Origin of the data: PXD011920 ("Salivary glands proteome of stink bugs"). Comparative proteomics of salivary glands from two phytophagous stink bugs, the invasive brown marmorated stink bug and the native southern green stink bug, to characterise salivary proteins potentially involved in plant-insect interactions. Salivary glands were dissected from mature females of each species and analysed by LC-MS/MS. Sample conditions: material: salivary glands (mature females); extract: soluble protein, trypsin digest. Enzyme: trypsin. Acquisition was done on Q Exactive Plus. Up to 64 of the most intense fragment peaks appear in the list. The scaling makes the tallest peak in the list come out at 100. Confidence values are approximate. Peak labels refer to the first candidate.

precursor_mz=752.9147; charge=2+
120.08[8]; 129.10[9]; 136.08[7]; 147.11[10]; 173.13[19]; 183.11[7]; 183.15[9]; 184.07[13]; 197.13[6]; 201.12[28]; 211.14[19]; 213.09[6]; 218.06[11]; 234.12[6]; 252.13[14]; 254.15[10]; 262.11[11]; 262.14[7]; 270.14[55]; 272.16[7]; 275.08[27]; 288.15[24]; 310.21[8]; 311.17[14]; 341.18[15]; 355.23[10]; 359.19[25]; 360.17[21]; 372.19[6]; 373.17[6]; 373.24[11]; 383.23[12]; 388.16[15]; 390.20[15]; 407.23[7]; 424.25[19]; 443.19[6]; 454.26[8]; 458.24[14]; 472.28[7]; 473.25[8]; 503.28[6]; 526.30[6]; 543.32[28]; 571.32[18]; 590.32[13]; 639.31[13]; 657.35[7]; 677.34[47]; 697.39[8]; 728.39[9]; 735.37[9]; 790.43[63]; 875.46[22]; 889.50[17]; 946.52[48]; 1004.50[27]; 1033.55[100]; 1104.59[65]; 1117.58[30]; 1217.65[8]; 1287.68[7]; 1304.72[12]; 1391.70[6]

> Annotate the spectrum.
147.11	y(1)
262.14	y(2)
390.20	y(3)
503.28	y(4)
590.32	y(5)
677.34	y(6)
790.43	y(7)
889.50	y(8)
946.52	y(9)
1033.55	y(10)
1104.59	y(11)
201.12	b(2)
288.15	b(3)
472.28	b(5)
129.10	y(1)-H2O
372.19	y(3)-H2O
373.17	y(3)-NH3
1287.68	y(13)-NH3
183.11	b(2)-H2O
270.14	b(3)-H2O
383.23	b(4)-H2O
454.26	b(5)-H2O
697.39	b(8)-H2O
173.13	a(2)
254.15	int(SLA-H2O)
272.16	int(SLA)
359.19	int(SSLA)

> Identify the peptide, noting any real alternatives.
1) LSSLASGVISSIQDK (prob. 99%)
Looks chimeric with: GC(cam)GIIEFANPDLAK [z=2] - b(2) 218.06, b(3) 275.08, b(4) 388.16, y(6) 657.35, y(7) 728.39, y(8) 875.46, y(9) 1004.50, y(10) 1117.58